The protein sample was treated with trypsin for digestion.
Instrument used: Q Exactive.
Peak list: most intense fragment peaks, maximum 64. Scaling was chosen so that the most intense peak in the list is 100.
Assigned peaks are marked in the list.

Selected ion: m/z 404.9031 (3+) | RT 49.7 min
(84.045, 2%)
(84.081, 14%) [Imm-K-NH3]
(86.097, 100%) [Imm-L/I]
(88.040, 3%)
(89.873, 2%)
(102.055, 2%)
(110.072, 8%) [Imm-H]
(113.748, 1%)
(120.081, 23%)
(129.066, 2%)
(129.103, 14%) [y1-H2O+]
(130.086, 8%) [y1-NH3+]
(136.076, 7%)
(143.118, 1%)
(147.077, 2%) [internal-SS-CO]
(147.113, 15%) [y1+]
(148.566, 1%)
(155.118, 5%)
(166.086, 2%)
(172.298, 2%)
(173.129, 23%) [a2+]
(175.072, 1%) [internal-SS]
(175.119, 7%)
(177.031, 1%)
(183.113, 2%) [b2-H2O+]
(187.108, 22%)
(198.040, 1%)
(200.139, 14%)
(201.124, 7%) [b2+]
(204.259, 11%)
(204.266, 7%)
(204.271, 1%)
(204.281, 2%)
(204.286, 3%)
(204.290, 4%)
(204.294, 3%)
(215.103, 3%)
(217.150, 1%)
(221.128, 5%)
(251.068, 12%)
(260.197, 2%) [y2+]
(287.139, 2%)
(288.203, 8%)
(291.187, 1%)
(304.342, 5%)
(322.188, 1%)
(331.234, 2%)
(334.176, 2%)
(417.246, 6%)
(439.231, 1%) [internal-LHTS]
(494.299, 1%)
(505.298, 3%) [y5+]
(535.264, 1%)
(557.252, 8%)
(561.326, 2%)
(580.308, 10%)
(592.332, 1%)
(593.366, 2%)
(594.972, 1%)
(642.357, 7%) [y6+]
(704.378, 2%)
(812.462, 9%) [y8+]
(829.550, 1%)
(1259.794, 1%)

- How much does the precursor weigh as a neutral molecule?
  Neutral mass = 3 × (m/z − 1.00728) = 1211.687 Da.

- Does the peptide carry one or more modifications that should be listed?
  No modification to report.

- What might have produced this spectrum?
  LSSLGLHTSGLK, probability 99%